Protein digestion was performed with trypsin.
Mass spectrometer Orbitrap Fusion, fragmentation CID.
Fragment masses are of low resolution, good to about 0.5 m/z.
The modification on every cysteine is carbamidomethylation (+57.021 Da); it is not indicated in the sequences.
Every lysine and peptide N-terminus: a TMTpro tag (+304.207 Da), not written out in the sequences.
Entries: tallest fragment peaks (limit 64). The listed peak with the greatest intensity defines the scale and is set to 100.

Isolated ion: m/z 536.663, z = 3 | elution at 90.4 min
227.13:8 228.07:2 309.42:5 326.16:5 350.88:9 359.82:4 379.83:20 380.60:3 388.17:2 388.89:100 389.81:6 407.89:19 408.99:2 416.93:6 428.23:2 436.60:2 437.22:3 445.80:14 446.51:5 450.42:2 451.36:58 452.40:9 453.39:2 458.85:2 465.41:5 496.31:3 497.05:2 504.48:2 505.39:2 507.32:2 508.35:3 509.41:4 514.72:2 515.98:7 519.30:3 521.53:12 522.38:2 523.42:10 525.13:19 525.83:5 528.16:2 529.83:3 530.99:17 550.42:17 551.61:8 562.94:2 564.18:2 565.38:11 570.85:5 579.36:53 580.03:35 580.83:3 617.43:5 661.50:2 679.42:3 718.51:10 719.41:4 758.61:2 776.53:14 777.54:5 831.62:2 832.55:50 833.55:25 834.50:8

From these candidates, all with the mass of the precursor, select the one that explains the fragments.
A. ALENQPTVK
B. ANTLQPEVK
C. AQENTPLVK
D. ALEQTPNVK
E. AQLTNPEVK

Pick E, AQLTNPEVK. A count of matched b and y ions gives 3 for A, 8 for B, 4 for C, 2 for D and 11 for E.

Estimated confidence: 99%
Identified fragments:
y1+	451.36
y2+	550.42
y3+	679.42
y4+	776.53
y4++	388.89
y5++	445.80
y6++	496.31
b3+	617.43
b4+	718.51
b4++	359.82
b5+	832.55
b5++	416.93
b6++	465.41
b7++	529.83
b8++	579.36
y4-H2O++	379.83
b4-H2O++	350.88
b5-H2O++	407.89
precursor-H2O+++	530.99
y1+ isotope	452.40
y2+ isotope	551.61
b4+ isotope	719.41
y4+ isotope	777.54
b5+ isotope	833.55